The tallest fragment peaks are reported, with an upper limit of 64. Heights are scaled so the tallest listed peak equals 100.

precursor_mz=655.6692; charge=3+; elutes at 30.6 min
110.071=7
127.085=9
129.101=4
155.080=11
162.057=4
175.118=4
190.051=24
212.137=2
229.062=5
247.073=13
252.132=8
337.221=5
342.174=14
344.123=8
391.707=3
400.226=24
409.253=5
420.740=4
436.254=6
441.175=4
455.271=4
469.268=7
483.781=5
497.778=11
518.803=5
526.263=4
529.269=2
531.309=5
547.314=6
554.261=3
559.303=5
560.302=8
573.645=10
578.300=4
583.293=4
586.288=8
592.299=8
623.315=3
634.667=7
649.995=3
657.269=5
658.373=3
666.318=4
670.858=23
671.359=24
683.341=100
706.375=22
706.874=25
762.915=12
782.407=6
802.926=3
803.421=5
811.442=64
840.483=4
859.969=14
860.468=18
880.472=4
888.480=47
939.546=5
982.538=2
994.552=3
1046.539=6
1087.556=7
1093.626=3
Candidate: (+42.01)-M(+15.99)GPPLAPRPAHVPGEAGPR, 99%
PTMs: acetylation on the N-terminus and oxidation on M1
Calculated mass: 1964.0051 Da
Precursor error: -9.8 ppm
Matched intensity: 83%
Source protein: Zinc finger protein 785 (ZNF785, A8K8V0)
Position in protein: 1-19
Organism: Homo sapiens
Observed mass: 1963.986 Da
Stretches of unproven order: P7-R8, P9-A10, A16-P18
Peak labels: H immonium (110.07) | internal-GP-CO (127.09) | internal-GP (155.08) | a1 (162.06) | y1 (175.12) | b1 (190.05) | b2-H2O (229.06) | b2 (247.07) | internal-GPP (252.13) | y7++ (342.17) | b3 (344.12) | y8++ (391.71) | y4 (400.23) | b4 (441.18) | a5 (526.26) | y5 (529.27) | b5 (554.26) | internal-PRPAH (559.30) | y17+++ (573.65) | b11-H2O++ (583.29) | y6 (586.29) | b11++ (592.30) | prec-NH3+++ (650.00) | internal-PRPAHV (658.37) | y7-NH3 (666.32) | y13++ (670.86) | y13++ 13C (671.36) | y7 (683.34) | y14++ (706.38) | y14++ 13C (706.87) | y15++ (762.92) | y8 (782.41) | y16-NH3++ (802.93) | y16++ (811.44) | y17++ (859.97) | y17++ 13C (860.47) | y18++ (888.48) | b10-CH4SO (982.54) | b10 (1046.54) | y11 (1087.56)

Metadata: The sample analysed here came from Homo sapiens. The peptides result from digestion with trypsin. Peptide fragmentation: HCD.